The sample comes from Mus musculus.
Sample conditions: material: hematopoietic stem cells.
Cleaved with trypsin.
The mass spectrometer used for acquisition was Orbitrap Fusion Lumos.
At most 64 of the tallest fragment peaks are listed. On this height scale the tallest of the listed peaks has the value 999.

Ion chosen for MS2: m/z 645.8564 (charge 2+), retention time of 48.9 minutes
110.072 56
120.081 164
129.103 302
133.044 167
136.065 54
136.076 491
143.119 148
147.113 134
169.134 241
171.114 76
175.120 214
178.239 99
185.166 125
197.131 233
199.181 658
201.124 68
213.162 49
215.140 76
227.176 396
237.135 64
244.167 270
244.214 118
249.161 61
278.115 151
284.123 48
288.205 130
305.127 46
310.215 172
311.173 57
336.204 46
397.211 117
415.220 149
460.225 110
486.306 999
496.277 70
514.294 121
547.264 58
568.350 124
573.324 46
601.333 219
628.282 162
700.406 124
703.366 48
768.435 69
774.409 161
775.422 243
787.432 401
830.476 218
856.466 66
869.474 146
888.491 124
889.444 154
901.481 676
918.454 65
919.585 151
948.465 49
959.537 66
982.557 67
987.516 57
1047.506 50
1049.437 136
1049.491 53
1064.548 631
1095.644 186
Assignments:
175.120: y1
288.205: y2
486.306: y4
601.333: y5
700.406: y6
787.432: y7
901.481: y8
1064.548: y9
227.176: b2
1047.506: y9-NH3
199.181: a2
197.131: internal TL-H2O
215.140: internal TL
278.115: internal YN
136.076: Imm-Y
Peptide matches:
1) LLYNSVDPTLR - firm, 99%
Elemental formula: C58H95N15O18; Monoisotopic mass: 1289.6980 Da; Precursor mass error: +0.2 ppm; Matched intensity: 49%; Bonds covered: 8 of 10; Protein's organism: Mus musculus; Neutral mass: 1289.698 Da; Stretches of unproven order: P8-T9